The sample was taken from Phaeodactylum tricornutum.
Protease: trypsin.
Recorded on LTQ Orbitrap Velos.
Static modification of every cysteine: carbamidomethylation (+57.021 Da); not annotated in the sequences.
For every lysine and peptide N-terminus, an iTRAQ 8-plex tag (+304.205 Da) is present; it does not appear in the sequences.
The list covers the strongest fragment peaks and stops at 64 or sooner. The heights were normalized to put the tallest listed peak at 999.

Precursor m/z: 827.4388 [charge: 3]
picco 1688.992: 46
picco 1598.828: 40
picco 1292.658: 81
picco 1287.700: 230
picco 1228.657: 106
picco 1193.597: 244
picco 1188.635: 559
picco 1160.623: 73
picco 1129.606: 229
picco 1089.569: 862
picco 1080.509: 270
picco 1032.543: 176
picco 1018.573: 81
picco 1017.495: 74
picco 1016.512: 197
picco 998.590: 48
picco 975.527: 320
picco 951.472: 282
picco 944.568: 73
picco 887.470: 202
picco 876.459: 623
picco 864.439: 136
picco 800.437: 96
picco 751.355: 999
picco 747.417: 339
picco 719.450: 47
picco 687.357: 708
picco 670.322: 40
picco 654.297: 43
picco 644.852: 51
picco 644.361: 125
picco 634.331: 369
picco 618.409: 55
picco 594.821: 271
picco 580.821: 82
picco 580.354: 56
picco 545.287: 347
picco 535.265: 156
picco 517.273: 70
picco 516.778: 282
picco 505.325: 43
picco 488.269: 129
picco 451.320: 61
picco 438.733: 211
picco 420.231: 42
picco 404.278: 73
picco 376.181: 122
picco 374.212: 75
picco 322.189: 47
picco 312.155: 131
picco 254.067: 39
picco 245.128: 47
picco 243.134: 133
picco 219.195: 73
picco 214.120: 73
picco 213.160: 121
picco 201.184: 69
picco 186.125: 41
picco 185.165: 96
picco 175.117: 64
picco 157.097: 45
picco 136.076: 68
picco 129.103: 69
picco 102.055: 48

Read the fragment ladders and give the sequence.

The precursor at m/z 827.4388, charge 3+, has a neutral mass of 2479.295 Da.

y ions, from the C-terminus, starting at water plus a proton (19.018):
y1 175.117: +156.099 = R
y2 322.189: +147.072 = F
y? 654.297: +332.108 = an unread stretch
y? 751.355: +97.058 = P
y? 864.439: +113.084 = L/I
y? 951.472: +87.033 = S
y? 1080.509: +129.037 = E
y? 1193.597: +113.088 = L/I
y? 1292.658: +99.061 = V
Gap from the last y ion to MH+: 1187.64 = an unread stretch

The b series goes from the N-terminus, and its starting value is a proton (1.007):
b2 535.265: +534.258 = perhaps D + D, after taking off the terminal +304.21
b3 634.331: +99.066 = V
b4 747.417: +113.086 = L/I
b5 876.459: +129.042 = E
b6 975.527: +99.068 = V
b7 1032.543: +57.016 = G
b8 1089.569: +57.026 = G
b9 1188.635: +99.066 = V
b10 1287.700: +99.065 = V

So far the sequence reads [gap 534.258]VLEVGGVVLESLP[gap 332.108]FR, with masses in place of the unread parts. Leu and Ile weigh the same, so both are written L.

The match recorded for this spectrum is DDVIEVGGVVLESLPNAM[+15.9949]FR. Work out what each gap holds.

Gap 534.258 -> [+304.2054]-DD (534.259)
Gap 332.108 -> NAM[+15.9949] (332.115)
The peptide's calculated mass is 2479.294 Da.

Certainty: high
Peak annotations:
175.117  y1
322.189  y2
654.297  y5
751.355  y6
376.181  y6++
864.439  y7
951.472  y8
1080.509  y9
1193.597  y10
1292.658  y11
535.265  b2
634.331  b3
747.417  b4
876.459  b5
975.527  b6
1032.543  b7
1089.569  b8
1188.635  b9
1287.700  b10
800.437  y7-CH4SO
887.470  y8-CH4SO
1016.512  y9-CH4SO
1228.657  y11-CH4SO
687.357  y12-H2O++
129.103  internal-VG-CO
157.097  internal-VG
185.165  internal-VI-CO
213.160  internal-VI
214.120  internal-VGG
243.134  internal-IE
102.055  Imm-E